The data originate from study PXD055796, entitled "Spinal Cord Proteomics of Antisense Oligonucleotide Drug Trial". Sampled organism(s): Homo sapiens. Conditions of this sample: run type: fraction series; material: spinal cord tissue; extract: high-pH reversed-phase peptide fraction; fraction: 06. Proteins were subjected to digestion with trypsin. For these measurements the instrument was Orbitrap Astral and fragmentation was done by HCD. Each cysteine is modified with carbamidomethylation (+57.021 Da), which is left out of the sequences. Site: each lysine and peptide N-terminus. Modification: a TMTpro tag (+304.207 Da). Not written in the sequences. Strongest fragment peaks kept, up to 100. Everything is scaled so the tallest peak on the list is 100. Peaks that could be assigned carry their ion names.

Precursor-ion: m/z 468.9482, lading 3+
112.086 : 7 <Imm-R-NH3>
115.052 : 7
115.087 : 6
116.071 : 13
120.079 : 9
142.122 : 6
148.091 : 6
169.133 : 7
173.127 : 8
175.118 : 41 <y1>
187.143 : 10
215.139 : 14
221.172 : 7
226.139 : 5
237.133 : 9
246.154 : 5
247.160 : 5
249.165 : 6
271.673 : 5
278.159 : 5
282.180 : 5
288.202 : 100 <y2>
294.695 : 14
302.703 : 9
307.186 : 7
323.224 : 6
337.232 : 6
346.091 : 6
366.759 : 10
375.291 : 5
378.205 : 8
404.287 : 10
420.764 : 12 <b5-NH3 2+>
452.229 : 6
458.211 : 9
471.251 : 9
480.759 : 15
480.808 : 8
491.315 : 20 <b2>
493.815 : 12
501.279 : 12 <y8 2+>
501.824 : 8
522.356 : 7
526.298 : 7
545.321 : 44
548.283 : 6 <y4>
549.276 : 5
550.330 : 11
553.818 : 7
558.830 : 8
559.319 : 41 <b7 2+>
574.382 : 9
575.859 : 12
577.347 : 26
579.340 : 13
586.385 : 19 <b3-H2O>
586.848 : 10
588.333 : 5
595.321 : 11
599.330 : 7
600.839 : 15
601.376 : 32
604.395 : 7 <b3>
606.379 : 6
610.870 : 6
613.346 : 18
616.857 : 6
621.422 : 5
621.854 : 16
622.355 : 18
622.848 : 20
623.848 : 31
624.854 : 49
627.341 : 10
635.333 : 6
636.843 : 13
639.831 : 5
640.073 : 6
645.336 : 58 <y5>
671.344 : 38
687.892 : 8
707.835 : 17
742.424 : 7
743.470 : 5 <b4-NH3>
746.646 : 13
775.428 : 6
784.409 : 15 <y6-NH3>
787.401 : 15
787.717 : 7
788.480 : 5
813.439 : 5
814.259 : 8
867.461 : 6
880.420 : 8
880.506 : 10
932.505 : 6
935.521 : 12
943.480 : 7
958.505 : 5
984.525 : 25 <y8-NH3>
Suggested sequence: VSIRPMELR
Probability: 99%
Modifications: only the fixed ones; Precursor mass error: -1.1 ppm; Intensity explained: 29%; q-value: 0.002; Protein match: Neurobeachin-like protein 2 (NBEAL2, Q6ZNJ1); Location: 526-534; Protein's organism: Homo sapiens; Order not shown by the fragments: M6-E7